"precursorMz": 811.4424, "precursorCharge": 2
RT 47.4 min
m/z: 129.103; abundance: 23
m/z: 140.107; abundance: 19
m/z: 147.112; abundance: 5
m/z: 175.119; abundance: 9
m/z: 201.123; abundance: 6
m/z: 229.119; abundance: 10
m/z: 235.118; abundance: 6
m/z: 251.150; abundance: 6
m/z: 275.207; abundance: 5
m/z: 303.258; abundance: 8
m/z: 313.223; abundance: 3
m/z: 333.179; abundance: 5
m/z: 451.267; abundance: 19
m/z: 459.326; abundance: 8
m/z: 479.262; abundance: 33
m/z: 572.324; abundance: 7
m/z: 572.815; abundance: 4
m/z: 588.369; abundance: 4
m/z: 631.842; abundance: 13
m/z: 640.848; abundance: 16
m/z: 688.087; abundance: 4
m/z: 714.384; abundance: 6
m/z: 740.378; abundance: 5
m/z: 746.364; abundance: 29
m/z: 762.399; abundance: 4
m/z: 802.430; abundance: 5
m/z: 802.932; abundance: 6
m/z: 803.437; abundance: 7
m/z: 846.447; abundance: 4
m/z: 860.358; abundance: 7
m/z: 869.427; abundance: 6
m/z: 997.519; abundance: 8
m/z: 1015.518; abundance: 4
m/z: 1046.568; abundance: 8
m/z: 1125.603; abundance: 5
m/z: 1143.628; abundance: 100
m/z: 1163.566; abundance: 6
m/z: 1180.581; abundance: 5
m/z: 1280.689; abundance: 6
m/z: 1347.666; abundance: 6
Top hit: DLLHPSLEEEK(prop)KK
Match confidence: 0.80
Also possible: DLLHPSLEEEKK(prop)K (confidence 0.10)
The doubt is over which residue is modified.
Source protein: Ribosomal protein eS27-like (RPS27L, Q71UM5) | Residues: 6-18 | Protein's organism: Homo sapiens | Precursor neutral mass: 1620.870 Da
Peak labels (first sequence): y1-H2O 129.10, y1 147.11, a2 201.12, b2 229.12, int. HP 235.12, int. LH 251.15, y2 275.21, int. K(prop)K 313.22, a4 451.27, y3 459.33, b4 479.26, y9++ 572.32, y4 588.37, y10-H2O++ 631.84, y10++ 640.85, precursor-H2O++ 802.43, precursor-NH3++ 802.93, precursor-NH3++ iso1 803.44, y6 846.45, y8 1046.57, y9-H2O 1125.60, y9 1143.63, b10 1163.57, y10 1280.69, b11 1347.67

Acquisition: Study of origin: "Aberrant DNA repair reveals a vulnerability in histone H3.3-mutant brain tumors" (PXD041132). The material is from Homo sapiens. Recorded for this sample: strain: U2OS; material: cells (histone gel bands from total extract). The digest was prepared with trypsin. The measurements used Q Exactive HF as the mass spectrometer and HCD for fragmentation.